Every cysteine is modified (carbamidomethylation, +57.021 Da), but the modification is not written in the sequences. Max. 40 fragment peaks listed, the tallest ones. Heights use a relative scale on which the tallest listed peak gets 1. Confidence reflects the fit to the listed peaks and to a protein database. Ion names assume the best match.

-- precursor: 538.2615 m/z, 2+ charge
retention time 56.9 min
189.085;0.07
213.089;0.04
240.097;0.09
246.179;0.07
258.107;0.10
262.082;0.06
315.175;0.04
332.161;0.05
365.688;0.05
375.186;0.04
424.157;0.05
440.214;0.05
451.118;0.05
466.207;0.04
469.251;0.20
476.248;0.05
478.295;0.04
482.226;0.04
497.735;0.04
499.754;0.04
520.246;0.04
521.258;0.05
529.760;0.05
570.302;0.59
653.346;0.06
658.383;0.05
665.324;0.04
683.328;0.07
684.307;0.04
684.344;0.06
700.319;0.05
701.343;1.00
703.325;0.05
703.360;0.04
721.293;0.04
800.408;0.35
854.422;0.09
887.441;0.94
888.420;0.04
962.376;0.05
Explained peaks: 189.085 b(2), 258.107 b(3)-H2O, 332.161 int(VMT), 375.186 b(4), 469.251 y(3), 570.302 y(4), 683.328 y(5)-H2O, 684.307 y(5)-NH3, 701.343 y(5), 800.408 y(6), 887.441 y(7)
Sequence: STSVMTFFR
Match confidence: almost certain, 99%
Formula: C48H74N12O14S | Cleavages seen: 5 of 8 | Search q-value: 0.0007 | Protein: Long-chain-fatty-acid--CoA ligase 5 (ACSL5, Q9ULC5) | Position in protein: 424-432 | Taxon: Homo sapiens | Peptide ends: one end was not made by the enzyme | Order taken from the database: S1-T2, F7-R9

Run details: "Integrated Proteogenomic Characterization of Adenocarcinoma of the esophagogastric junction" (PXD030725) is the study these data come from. Taxonomy: Homo sapiens. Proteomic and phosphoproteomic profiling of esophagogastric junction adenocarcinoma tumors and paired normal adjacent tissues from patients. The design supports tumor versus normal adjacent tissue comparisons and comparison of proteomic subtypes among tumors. Sample details: material: esophagogastric junction tissue. Proteolysis: trypsin. The instrument used was autoflex.